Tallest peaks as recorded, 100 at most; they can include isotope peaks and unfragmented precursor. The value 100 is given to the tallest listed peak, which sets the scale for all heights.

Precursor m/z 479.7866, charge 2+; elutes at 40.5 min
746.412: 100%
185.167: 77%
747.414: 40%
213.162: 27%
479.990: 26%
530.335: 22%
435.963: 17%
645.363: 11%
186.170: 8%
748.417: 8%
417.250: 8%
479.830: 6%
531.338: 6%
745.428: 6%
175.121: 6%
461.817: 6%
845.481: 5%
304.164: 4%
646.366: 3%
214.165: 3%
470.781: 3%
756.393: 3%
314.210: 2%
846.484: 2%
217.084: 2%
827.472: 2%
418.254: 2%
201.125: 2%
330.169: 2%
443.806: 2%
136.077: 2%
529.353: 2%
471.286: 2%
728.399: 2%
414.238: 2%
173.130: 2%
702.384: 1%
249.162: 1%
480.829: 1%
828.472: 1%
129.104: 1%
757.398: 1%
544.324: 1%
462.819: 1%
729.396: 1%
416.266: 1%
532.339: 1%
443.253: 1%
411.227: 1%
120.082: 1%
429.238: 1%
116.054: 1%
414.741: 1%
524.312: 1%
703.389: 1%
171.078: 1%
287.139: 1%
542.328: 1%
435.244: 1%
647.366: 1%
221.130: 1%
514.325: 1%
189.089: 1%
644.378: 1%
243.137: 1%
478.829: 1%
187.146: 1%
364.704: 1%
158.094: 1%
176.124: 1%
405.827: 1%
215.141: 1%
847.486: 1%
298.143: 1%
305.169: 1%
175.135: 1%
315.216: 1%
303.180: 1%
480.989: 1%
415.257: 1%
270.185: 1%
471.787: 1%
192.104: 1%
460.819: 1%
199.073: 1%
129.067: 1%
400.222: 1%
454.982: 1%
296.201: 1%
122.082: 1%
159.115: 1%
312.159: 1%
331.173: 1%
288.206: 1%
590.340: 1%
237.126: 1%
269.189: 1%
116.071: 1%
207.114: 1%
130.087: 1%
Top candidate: LVTDLLQ(deam)R
Confidence: 0.99
Next best: none
PTMs: deamidation on Q7 | Explained intensity: 80% | Bond coverage: 7 of 7 | From protein: Inhibitor of nuclear factor kappa-B kinase-interacting protein (IKBIP, Q70UQ0) | Protein's organism: Homo sapiens | Residues the ladder does not order: none
Assigned peaks: 746.412 -> y6, 185.167 -> a2, 747.414 -> y6 iso1, 213.162 -> b2, 530.335 -> y4, 645.363 -> y5, 186.170 -> a2 iso1, 748.417 -> y6 iso2, 417.250 -> y3, 531.338 -> y4 iso1, 175.121 -> y1, 845.481 -> y7, 304.164 -> y2, 646.366 -> y5 iso1, 214.165 -> b2 iso1, 470.781 -> p-H2O++, 314.210 -> b3, 846.484 -> y7 iso1, 217.084 -> internal TD, 827.472 -> y7-H2O, 418.254 -> y3 iso1, 201.125 -> internal VT, 330.169 -> internal TDL, 471.286 -> p-H2O++ iso1, 728.399 -> y6-H2O, 414.238 -> y7-H2O++, 173.130 -> internal VT-CO, 828.472 -> y7-H2O iso1, 532.339 -> y4 iso2, 443.253 -> internal TDLL, 411.227 -> b4-H2O, 429.238 -> b4, 414.741 -> y7-H2O++ iso1, 524.312 -> b5-H2O, 287.139 -> y2-NH3, 542.328 -> b5, 647.366 -> y5 iso2, 514.325 -> a5, 189.089 -> internal TD-CO, 243.137 -> internal LQ(deam), 364.704 -> y6-H2O++, 158.094 -> y1-NH3, 176.124 -> y1 iso1, 215.141 -> internal LQ(deam)-CO, 847.486 -> y7 iso2, 305.169 -> y2 iso1, 315.216 -> b3 iso1, 471.787 -> p-H2O++ iso2, 199.073 -> internal TD-H2O, 400.222 -> y3-NH3, 296.201 -> b3-H2O, 312.159 -> internal TDL-H2O, 331.173 -> internal TDL iso1

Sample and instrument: Material from Homo sapiens was analysed. The enzyme used for digestion was trypsin. Fragmented using HCD.